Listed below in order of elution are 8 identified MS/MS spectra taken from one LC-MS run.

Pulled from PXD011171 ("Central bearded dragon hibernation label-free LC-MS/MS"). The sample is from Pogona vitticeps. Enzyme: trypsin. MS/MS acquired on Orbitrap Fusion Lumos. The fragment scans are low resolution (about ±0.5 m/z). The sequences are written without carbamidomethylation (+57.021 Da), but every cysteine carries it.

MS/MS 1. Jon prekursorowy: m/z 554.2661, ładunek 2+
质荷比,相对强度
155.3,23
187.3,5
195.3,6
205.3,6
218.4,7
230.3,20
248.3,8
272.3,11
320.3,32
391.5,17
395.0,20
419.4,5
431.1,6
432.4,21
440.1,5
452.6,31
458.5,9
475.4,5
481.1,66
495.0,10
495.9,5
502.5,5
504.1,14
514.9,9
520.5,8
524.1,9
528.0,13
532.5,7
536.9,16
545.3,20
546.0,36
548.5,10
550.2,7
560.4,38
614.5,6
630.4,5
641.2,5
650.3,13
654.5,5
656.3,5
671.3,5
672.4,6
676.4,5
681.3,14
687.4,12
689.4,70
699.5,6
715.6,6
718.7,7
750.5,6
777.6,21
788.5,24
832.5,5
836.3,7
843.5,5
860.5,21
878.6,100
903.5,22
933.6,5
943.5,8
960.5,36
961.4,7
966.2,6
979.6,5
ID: FGDVEKCPR - 0.99
Measured neutral mass: 1106.518 Da
Ion assignments:
272.3  y2
432.4  y3
560.4  y4
689.4  y5
788.5  y6
395.0  y6²⁺
903.5  y7
452.6  y7²⁺
960.5  y8
481.1  y8²⁺
320.3  b3
419.4  b4
676.4  b6
836.3  b7
933.6  b8
671.3  y5-H2O
672.4  y5-NH3
943.5  y8-NH3
187.3  b2-H2O
545.3  prec-H2O²⁺
961.4  y8+i

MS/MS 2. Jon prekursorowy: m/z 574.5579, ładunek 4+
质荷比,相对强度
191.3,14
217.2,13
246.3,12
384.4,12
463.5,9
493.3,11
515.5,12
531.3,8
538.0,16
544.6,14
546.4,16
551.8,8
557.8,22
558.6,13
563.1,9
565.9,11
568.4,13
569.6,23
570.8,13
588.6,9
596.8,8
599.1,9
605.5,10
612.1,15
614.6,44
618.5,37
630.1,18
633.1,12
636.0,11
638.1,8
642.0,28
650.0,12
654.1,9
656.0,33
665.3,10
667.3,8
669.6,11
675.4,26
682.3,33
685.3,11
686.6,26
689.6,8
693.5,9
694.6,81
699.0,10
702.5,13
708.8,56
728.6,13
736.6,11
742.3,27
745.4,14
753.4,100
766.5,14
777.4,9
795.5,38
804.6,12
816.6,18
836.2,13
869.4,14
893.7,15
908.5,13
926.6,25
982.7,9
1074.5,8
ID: ATVTHDGILCLEAPRTGKEVK - 0.99
Measured neutral mass: 2294.202 Da
Ion assignments:
246.3  y2
614.6  y11²⁺
694.6  y12²⁺
463.5  y12³⁺
836.2  y15²⁺
893.7  y16²⁺
708.8  y19³⁺
682.3  b7
795.5  b8
908.5  b9
656.0  b12²⁺
777.4  b8-H2O
557.8  y10²⁺ or y15³⁺

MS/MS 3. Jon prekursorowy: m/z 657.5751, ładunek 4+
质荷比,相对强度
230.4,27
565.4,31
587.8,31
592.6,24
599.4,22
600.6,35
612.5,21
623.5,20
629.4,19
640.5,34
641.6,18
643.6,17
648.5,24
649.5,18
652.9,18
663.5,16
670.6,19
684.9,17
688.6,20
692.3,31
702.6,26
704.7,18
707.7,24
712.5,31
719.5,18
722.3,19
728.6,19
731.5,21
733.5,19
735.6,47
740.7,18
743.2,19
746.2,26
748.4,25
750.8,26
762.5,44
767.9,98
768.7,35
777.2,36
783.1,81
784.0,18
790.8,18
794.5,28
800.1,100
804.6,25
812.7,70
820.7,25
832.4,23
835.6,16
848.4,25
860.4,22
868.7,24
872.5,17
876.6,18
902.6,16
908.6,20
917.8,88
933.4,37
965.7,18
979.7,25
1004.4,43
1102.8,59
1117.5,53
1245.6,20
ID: TQPPPCLPLGPSHKLAGNYYCTR - 0.99
Measured neutral mass: 2626.271 Da
Ion assignments:
599.4  y4
762.5  y5
933.4  y7
1004.4  y8
1117.5  y9
917.8  y16²⁺
1102.8  y19²⁺
767.9  y20³⁺
800.1  y21³⁺
794.5  b7
848.4  b16²⁺
731.5  b20³⁺
908.6  y16-H2O²⁺
623.5  b12²⁺ or y10²⁺
692.3  y11²⁺ or b13²⁺
735.6  y12²⁺ or y19³⁺
812.7  b15²⁺ or y14²⁺
876.6  b17²⁺ or y6
1245.6  y10 or b12

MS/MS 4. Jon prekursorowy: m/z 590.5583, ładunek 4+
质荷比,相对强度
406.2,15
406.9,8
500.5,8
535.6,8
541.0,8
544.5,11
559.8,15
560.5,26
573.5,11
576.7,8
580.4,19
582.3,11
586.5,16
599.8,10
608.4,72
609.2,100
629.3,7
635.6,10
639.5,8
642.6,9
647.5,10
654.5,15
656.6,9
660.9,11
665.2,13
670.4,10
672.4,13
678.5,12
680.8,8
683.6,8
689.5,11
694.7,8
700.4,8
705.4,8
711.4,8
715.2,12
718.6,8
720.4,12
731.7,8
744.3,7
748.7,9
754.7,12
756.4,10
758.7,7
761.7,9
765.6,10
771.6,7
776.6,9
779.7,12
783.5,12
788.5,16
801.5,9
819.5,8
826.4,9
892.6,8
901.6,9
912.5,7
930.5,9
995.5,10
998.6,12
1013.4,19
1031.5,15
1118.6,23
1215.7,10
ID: EKLGEDEETIPPEYRLIEAK - 0.99
Measured neutral mass: 2358.204 Da
Ion assignments:
573.5  y5
892.6  y7
1118.6  y9
1215.7  y10
608.4  y10²⁺
406.2  y10³⁺
665.2  y11²⁺
995.5  y17²⁺
744.3  y19³⁺
672.4  b6
801.5  b7
930.5  b8
1031.5  b9
711.4  y6-H2O
912.5  b8-H2O
1013.4  b9-H2O

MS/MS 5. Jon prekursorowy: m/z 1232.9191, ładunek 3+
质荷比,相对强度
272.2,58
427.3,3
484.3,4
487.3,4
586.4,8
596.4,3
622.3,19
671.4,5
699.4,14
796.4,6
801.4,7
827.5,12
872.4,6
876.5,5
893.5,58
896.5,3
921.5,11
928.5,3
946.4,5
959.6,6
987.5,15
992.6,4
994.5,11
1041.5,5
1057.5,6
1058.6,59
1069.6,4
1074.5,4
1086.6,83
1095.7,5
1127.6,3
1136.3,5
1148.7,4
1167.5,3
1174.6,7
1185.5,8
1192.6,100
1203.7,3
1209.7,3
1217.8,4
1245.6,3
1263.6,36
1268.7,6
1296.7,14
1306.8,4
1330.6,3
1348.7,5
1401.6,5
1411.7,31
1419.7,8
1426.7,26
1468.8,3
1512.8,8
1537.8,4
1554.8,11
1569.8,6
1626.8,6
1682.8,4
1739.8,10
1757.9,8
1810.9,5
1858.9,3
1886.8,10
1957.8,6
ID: NRSEVIQCVPLDTGGMEAGQQYAPTTPPNTPDPR - 0.99
Measured neutral mass: 3695.735 Da
Ion assignments:
272.2  y2
484.3  y4
796.4  y7
893.5  y8
994.5  y9
1095.7  y10
1192.6  y11
1263.6  y12
1426.7  y13
1554.8  y14
1682.8  y15
1739.8  y16
1810.9  y17
487.3  b4
586.4  b5
827.5  b7
987.5  b8
1086.6  b9
1296.7  b11
1411.7  b12
1512.8  b13
1569.8  b14
1626.8  b15
1757.9  b16
1886.8  b17
1957.8  b18
1136.3  b21²⁺
1217.8  b22²⁺
876.5  y8-NH3
1174.6  y11-H2O
1245.6  y12-H2O
1537.8  y14-NH3
1069.6  b9-NH3
671.4  a6
1058.6  a9
1268.7  a11
699.4  y6 or b6

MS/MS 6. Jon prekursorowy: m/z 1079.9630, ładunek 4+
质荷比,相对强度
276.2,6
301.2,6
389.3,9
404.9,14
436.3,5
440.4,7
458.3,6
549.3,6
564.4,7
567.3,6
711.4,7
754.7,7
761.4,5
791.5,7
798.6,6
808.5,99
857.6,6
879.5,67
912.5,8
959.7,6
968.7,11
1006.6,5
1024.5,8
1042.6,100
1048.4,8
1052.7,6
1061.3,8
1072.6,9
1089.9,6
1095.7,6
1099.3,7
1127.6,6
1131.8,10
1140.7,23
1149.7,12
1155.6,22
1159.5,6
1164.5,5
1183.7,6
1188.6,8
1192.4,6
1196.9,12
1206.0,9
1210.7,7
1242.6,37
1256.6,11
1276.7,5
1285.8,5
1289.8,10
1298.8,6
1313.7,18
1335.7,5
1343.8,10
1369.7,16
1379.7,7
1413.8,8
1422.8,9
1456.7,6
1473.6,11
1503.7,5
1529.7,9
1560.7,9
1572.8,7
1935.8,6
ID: TASFCPISCPANSHYEICTTLCDASCASLYAPFQCTR - 0.99
Measured neutral mass: 4315.823 Da
Ion assignments:
276.2  y2
436.3  y3
564.4  y4
711.4  y5
808.5  y6
404.9  y6²⁺
879.5  y7
440.4  y7²⁺
1042.6  y8
1155.6  y9
1242.6  y10
1313.7  y11
1473.6  y12
1560.7  y13
1061.3  y18²⁺
567.3  b5
1935.8  b17
968.7  b17²⁺
1048.4  b18²⁺
1099.3  b19²⁺
1149.7  b20²⁺
1206.0  b21²⁺
1343.8  b23²⁺
1422.8  b25²⁺
791.5  y6-NH3
1456.7  y12-NH3
389.3  b4-H2O
549.3  b5-H2O
1140.7  b20-H2O²⁺
1413.8  b25-H2O²⁺
1572.8  b28-H2O²⁺
1164.5  a11
1024.5  b9 or y8-H2O

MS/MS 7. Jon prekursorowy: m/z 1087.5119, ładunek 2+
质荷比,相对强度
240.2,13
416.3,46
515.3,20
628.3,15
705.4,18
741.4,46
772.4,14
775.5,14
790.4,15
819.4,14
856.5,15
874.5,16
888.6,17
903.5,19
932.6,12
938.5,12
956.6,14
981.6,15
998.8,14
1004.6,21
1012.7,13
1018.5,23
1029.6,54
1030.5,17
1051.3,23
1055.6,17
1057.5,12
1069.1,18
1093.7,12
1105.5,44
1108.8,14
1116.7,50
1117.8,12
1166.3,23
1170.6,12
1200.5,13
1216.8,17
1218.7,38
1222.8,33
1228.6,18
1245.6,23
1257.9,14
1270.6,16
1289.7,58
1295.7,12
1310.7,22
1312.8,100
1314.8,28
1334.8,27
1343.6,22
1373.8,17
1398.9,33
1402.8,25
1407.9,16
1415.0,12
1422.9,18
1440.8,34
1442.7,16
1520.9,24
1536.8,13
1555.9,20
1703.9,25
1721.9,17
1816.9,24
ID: MSSFGDFIALSDICDVPTAK - 0.99
Measured neutral mass: 2173.009 Da
Ion assignments:
416.3  y4
515.3  y5
790.4  y7
903.5  y8
1018.5  y9
1105.5  y10
1218.7  y11
1289.7  y12
1402.8  y13
775.5  y14²⁺
1721.9  y16
1703.9  y16-H2O
938.5  b9-H2O
772.4  b7 or y7-H2O

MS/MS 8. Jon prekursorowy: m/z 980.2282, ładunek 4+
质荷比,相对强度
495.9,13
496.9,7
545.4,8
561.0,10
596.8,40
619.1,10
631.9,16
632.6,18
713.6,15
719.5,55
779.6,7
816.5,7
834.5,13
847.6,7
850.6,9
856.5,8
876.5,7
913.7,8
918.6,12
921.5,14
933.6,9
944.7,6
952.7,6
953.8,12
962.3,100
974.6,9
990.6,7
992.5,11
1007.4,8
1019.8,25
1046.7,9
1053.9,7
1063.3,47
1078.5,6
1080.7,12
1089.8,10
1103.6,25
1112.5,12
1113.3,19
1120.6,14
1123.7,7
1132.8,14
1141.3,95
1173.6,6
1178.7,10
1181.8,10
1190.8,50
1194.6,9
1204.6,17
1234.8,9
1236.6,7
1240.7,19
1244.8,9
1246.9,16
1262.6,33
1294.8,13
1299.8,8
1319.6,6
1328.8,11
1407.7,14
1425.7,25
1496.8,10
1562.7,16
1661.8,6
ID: ALCGFTEAAAQAAYLVGVSDPNSQAGQHGLVDPTQFAR - 0.99
Measured neutral mass: 3916.884 Da
Ion assignments:
719.5  y6
834.5  y7
1046.7  y9
1103.6  y10
1240.7  y11
1496.8  y14
856.5  y16²⁺
913.7  y17²⁺
962.3  y18²⁺
1019.8  y19²⁺
1063.3  y20²⁺
1112.5  y21²⁺
1141.3  y22²⁺
1190.8  y23²⁺
1328.8  y25²⁺
779.6  b7
850.6  b8
921.5  b9
992.5  b10
1120.6  b11
561.0  b11²⁺
596.8  b12²⁺
1262.6  b13
631.9  b13²⁺
816.5  y7-H2O
1181.8  y23-H2O²⁺
974.6  b10-H2O
1173.6  b12-H2O
713.6  y13²⁺ or b14²⁺
933.6  y8 or y27³⁺
1246.9  b25²⁺ or y24²⁺
1407.7  y13-H2O or b14-H2O
1425.7  y13 or b14